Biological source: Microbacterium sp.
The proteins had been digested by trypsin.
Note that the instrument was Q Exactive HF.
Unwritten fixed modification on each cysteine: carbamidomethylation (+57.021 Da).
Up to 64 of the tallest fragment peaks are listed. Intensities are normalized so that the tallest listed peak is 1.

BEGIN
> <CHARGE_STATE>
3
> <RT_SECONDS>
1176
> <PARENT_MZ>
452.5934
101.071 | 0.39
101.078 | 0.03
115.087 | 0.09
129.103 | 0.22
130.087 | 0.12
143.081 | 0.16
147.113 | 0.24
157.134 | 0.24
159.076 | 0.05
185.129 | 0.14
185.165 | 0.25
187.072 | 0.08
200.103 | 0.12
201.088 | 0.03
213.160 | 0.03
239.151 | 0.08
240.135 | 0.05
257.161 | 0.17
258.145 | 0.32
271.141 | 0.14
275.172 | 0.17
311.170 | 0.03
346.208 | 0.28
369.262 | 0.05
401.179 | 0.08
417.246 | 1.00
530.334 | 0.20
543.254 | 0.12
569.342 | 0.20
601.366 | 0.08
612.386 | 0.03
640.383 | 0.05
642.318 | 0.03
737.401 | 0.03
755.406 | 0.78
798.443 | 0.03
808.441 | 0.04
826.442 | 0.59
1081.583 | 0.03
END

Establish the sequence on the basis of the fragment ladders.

The 3+ precursor ion, m/z 452.5934, has neutral mass 1354.758 Da.

y ladder as read from the C-terminus, with water plus a proton (19.018) as the base:
y1 147.113: +128.095 = K
y2 275.172: +128.059 = Q
y3 346.208: +71.036 = A
y4 417.246: +71.038 = A
y5 530.334: +113.088 = L/I
y6 601.366: +71.032 = A
Difference between MH+ and the last y ion: 754.40 = residues not identified by this step

From the N-terminus, the b series, with one proton (1.007) as its origin:
b2 213.160: +212.153 = perhaps L/I + V (order unknown)
b3 369.262: +156.102 = R
b5 569.342: +200.080 = perhaps A + E (order unknown)
b6 640.383: +71.041 = A
b7 755.406: +115.023 = D
b8 826.442: +71.036 = A

From these steps alone: {212.153}R{200.080}ADALAAQK. Mass does not tell L from I, so L stands for either.

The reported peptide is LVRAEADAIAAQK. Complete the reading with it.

Gap 212.153 -> LV (212.152)
Gap 200.080 -> AE (200.080)
Whole peptide: calculated 1354.757 Da, measured 1354.758.

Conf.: 0.99
Fragment matches: 147.113 y1; 275.172 y2; 346.208 y3; 417.246 y4; 530.334 y5; 601.366 y6; 213.160 b2; 369.262 b3; 569.342 b5; 640.383 b6; 755.406 b7; 826.442 b8; 129.103 y1-H2O; 130.087 y1-NH3; 257.161 y2-H2O; 258.145 y2-NH3; 737.401 b7-H2O; 808.441 b8-H2O; 185.165 a2; 612.386 a6; 798.443 a8; 115.087 int. AA-CO; 143.081 int. AA; 157.134 int. AI-CO; 159.076 int. AD-CO; 185.129 int. AI; 187.072 int. AD; 200.103 int. AQ; 201.088 int. AE; 271.141 int. AAQ; 101.071 imm(Q)